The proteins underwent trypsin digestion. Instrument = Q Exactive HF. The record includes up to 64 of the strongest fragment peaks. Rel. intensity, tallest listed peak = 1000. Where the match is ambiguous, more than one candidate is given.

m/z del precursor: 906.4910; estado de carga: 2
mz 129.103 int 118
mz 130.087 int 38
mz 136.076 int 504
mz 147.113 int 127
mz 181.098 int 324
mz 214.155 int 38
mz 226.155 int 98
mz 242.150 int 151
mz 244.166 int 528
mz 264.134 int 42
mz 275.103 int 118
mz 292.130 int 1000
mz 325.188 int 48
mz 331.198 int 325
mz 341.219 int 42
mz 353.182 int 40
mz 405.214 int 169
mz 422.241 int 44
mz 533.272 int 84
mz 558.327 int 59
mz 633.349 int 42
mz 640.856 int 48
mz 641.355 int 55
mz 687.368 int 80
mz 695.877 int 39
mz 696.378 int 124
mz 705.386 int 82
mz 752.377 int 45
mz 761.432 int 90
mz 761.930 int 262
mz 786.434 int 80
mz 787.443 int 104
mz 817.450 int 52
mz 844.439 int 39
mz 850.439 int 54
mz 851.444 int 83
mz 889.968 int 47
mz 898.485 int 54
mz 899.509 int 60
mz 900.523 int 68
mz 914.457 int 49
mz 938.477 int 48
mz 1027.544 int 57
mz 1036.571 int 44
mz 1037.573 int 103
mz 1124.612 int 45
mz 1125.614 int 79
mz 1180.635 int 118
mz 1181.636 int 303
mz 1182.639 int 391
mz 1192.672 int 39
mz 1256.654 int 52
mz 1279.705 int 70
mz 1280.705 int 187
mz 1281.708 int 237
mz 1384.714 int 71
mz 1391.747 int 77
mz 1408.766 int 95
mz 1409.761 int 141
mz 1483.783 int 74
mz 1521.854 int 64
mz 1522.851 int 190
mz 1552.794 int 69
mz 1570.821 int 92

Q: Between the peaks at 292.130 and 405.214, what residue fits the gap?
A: Observed 113.084, residue mass 113.084, matched to leucine or isoleucine (L/I).

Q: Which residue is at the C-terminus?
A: The residue is lysine (K).

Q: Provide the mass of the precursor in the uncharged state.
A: It is 1810.967 Da, since (m/z − 1.00728) × 2 gives that value.

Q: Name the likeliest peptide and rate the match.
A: YQIQVGSHIVEQVSPK, confident

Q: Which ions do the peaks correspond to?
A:
  129.103 y1-H2O
  130.087 y1-NH3
  136.076 immonium Y
  147.113 y1
  214.155 internal QI-CO
  226.155 y2-H2O
  242.150 internal QI
  244.166 y2
  264.134 a2
  275.103 b2-NH3
  292.130 b2
  331.198 y3
  341.219 internal IQV
  405.214 b3
  533.272 b4
  558.327 y5
  687.368 y6
  695.877 y13-NH3++
  786.434 y7
  1036.571 y9
  1125.614 b10
  1180.635 y11
  1279.705 y12

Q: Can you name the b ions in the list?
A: b2, b3, b4 and b10.

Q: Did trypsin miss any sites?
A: Zero.

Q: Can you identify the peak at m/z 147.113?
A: Identity of m/z 147.113: y1 - the last residue (K), charge 1+.

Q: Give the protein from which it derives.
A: Vitellogenin A (VgA, A0A1L5LBJ0, Locusta migratoria), residues 1064 to 1079.